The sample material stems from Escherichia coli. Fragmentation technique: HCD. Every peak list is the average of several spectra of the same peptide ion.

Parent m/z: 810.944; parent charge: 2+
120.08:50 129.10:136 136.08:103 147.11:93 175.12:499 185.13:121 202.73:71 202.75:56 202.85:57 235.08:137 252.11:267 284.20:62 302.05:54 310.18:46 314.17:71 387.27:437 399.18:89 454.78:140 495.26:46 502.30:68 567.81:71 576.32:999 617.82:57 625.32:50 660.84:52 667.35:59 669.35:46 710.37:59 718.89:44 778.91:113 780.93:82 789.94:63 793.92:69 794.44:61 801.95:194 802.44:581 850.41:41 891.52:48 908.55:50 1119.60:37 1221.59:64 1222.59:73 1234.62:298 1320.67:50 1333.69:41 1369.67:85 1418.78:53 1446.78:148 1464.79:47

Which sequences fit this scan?
* LAVADNEHLRDVLR (high, 99%)

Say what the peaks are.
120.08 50 ?
129.10 136 ?
136.08 103 ?
147.11 93 ?
175.12 499 y1
185.13 121 b2
202.73 71 ?
202.75 56 ?
202.85 57 ?
235.08 137 ?
252.11 267 ?
284.20 62 b3
302.05 54 ?
310.18 46 ?
314.17 71 ?
387.27 437 y3
399.18 89 ?
454.78 140 y7++
495.26 46 ?
502.30 68 y4
567.81 71 y9-NH3++
576.32 999 y9++
617.82 57 b11++
625.32 50 y10-NH3++
660.84 52 y11-NH3++
667.35 59 b12++
669.35 46 y11++
710.37 59 y12-NH3++
718.89 44 y12++
778.91 113 ?
780.93 82 ?
789.94 63 ?
793.92 69 ?
794.44 61 ?
801.95 194 p-H2O++
802.44 581 p-NH3++
850.41 41 b8
891.52 48 y7-NH3
908.55 50 y7
1119.60 37 b10
1221.59 64 ?
1222.59 73 ?
1234.62 298 b11
1320.67 50 y11-NH3
1333.69 41 b12
1369.67 85 ?
1418.78 53 a13
1446.78 148 b13
1464.79 47 ?

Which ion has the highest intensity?
mz=576.32; ion=y9++; description=the last 9 residues (NEHLRDVLR), charge 2+

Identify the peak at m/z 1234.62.
You are looking at b11 at m/z 1234.62, which corresponds to the first 11 residues (LAVADNEHLRD), charge 1+.